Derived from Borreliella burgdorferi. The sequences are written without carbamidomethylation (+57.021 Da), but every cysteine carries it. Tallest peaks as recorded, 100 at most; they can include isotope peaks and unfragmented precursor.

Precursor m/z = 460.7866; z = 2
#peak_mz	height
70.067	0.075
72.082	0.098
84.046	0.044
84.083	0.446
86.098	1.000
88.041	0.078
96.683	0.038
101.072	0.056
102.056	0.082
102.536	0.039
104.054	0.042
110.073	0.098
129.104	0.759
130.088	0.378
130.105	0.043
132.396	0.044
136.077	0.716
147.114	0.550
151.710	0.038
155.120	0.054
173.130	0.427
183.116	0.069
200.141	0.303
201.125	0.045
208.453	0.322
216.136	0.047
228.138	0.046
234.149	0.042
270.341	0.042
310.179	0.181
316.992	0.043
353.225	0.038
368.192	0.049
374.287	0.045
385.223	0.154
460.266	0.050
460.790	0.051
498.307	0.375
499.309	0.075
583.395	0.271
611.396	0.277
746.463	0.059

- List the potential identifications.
  (ac)-TVRVIYK
ID confidence: 0.99

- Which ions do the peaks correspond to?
  imm V 72.082
imm K-17 84.083
imm L/I 86.098
y1-18 129.104
y1-17 130.088
y1-18 M+1 130.105
imm Y 136.077
y1 147.114
y2 310.179
b4 498.307
b4 M+1 499.309
a5 583.395
b5 611.396

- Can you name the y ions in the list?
  y1 and y2.

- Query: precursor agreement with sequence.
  +10.4 ppm, based on a calculated m/z of 460.7818.

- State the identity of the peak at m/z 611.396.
  Peak at m/z 611.396, assigned b5: the first 5 residues (TVRVI), charge 1+.